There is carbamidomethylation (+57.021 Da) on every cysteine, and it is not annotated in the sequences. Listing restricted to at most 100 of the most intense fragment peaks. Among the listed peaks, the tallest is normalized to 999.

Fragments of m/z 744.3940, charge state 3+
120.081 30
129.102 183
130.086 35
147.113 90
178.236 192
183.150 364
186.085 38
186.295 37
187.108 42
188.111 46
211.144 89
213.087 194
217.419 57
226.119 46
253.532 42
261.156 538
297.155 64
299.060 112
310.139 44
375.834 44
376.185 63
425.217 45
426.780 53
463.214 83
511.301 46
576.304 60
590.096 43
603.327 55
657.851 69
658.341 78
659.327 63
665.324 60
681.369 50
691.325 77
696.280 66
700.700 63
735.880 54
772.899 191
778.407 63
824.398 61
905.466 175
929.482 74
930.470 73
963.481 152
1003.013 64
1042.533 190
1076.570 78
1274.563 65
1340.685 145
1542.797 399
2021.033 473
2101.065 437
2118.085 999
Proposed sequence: IPPDINQLANLHTLDISN(deam)NK
Estimated confidence: fairly high, 95%
Modified residues: deamidation on N18
Formula: C97H159N27O33
Calculated monoisotopic mass: 2230.1594 Da
Error: +0.4 ppm
Bond coverage: 13 of 19
Stretches of unproven order: P3-Q7, A9-N10, T13-L14
Fragment ions:
m/z 129.102: y1-H2O
m/z 130.086: y1-NH3
m/z 147.113: y1
m/z 183.150: a2
m/z 211.144: b2
m/z 213.087: int PD
m/z 261.156: y2
m/z 310.139: int PPD
m/z 376.185: y3
m/z 463.214: y4
m/z 576.304: y5
m/z 665.324: int PPDINQ
m/z 691.325: y6
m/z 778.407: b7
m/z 905.466: y8
m/z 1042.533: y9
m/z 1076.570: b10
m/z 1340.685: y12
m/z 2021.033: y18
m/z 2101.065: y19-NH3
m/z 2118.085: y19

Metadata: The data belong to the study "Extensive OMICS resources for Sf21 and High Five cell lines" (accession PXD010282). Organisms in this study: Spodoptera frugiperda and Trichoplusia ni. The sample: strain: High Five; material: cells; extract: tryptic peptides, high pH reversed-phase prefractionated; method: MaxQuant Andromeda peak list, HCD FTMS. Proteolysis was carried out with trypsin. Charge deconvolution was applied to those fragments whose charge was readable.